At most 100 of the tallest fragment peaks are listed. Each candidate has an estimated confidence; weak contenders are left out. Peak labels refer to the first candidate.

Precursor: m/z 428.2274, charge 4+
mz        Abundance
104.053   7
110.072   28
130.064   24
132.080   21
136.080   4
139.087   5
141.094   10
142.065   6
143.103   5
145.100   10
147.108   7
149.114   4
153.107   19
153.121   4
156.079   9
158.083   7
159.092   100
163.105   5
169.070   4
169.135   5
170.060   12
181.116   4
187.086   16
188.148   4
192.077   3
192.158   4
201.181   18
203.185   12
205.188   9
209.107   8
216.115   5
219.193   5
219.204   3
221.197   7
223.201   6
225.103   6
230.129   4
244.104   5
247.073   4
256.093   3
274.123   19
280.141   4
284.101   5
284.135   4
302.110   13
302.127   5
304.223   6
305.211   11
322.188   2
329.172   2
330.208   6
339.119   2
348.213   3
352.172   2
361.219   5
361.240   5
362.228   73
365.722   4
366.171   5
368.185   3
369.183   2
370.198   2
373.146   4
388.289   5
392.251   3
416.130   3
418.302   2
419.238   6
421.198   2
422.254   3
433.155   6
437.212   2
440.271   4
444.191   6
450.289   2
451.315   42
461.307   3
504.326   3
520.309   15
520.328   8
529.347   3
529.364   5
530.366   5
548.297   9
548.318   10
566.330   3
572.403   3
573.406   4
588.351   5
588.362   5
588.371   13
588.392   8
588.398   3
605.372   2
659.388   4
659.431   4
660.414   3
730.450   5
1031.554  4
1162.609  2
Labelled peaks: {"451.315": "y1+", "588.371": "y2+", "330.208": "y3++", "730.450": "y4+", "365.722": "y4++", "1031.554": "y6+", "1162.609": "y7+", "362.228": "b1+", "548.318": "b2+", "520.328": "a2+", "373.146": "internal DWA", "104.053": "Imm-M", "110.072": "Imm-H", "159.092": "Imm-W", "305.211": "tag ion"}
Leading candidate: [iTRAQ8plex]-GWMDWAAHK[iTRAQ8plex]
ID confidence: almost certain
Not ruled out: none close
Modified residues: an iTRAQ 8-plex tag on the N-terminus and an iTRAQ 8-plex tag on K9; Chemical formula: C65[13C]14H116N20[15N]2O18S; Theoretical neutral mass: 1708.8969 Da; Precursor mass error: -9.6 ppm; Bonds covered: 7 of 8; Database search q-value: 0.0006; Protein: NDRG family member 2 (NDRG2, A0ABI7Y0K3); Residues the ladder does not order: D4-W5

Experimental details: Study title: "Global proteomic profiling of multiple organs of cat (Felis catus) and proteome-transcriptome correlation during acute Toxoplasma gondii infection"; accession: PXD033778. Taxonomy: Felis catus. Sample details: time: 7 days post-infection. Protein cleavage by trypsin. Run on TripleTOF 5600.